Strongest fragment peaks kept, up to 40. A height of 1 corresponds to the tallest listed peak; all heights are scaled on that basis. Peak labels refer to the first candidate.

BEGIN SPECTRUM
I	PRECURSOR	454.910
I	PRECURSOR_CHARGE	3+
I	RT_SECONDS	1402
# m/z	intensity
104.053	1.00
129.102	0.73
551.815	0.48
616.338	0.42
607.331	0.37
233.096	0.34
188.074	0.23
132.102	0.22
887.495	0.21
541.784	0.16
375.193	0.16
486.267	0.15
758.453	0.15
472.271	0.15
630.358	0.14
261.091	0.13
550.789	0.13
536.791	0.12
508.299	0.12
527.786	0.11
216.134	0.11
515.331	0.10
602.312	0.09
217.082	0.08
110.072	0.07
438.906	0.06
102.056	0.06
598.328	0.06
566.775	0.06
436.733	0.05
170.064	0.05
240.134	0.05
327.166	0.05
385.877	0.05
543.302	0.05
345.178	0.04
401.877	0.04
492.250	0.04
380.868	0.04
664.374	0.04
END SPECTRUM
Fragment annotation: y1 +L = 132.102, y4 +RQV = 515.331, y5 +D = 630.358, y6 +K = 758.453, y7 +E = 887.495, y8²⁺ +K = 508.299, y9²⁺ +S = 551.815, y10²⁺ +E = 616.338, b2 +ME = 261.091, b9²⁺ = 566.775, y9-NH3²⁺ = 543.302, y10-H2O²⁺ = 607.331, a2 = 233.096, internal-SK = 216.134, internal-ES = 217.082, internal-ESK-H2O = 327.166, internal-ESK = 345.178, imm(E) = 102.056, imm(M) = 104.053
What it could be:
#1 MESKEKDRQVL, high, 99%
Chemical formula: C56H99N17O20S; Calculated monoisotopic mass: 1361.6973 Da; Cleavages seen: 9 of 10; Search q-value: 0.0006; Protein match: Squalene synthase (FDFT1, P37268); Residues: 112-122; Protein's organism: Homo sapiens; Neutral mass: 1361.708 Da

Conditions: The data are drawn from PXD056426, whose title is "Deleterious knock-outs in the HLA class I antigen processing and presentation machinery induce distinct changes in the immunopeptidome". Source organism: Homo sapiens. Digestion: none; peptides measured without protease treatment. Which instrument and fragmentation? Q Exactive HF and HCD.